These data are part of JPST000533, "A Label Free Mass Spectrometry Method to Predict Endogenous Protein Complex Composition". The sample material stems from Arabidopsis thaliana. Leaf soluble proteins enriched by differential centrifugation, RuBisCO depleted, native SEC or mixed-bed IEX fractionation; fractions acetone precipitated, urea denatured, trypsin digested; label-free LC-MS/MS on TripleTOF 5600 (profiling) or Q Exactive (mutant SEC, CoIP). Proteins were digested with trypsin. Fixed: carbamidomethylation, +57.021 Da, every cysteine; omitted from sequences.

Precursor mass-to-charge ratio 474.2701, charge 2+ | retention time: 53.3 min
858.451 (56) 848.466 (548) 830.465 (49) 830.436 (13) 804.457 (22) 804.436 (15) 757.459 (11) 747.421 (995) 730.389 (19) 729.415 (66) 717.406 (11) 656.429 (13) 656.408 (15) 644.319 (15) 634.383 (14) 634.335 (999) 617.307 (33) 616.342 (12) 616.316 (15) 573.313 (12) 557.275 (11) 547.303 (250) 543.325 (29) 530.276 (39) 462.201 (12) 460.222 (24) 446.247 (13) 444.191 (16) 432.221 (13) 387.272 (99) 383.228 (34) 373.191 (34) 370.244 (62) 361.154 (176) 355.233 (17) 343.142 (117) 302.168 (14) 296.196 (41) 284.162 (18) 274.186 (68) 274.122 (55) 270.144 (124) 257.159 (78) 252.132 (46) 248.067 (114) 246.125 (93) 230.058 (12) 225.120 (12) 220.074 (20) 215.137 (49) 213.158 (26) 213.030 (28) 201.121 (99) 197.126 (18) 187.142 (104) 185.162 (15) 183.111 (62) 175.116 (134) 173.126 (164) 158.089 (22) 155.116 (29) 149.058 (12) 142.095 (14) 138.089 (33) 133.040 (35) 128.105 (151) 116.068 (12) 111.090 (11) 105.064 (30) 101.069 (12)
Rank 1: ISSLESRR (confidence 0.50); VTITDSRR (confidence 0.10); none of these (confidence 0.40)
More than one sequence is compatible with the scan.
Ions assigned under the best match: [(158.089, "y1-NH3+"), (173.126, "a2+"), (175.116, "y1+"), (183.111, "b2-H2O+"), (201.121, "b2+"), (270.144, "b3-H2O+"), (383.228, "b4-H2O+"), (530.276, "b5+"), (547.303, "y4+"), (617.307, "b6+"), (730.389, "y6-NH3+"), (747.421, "y6+")]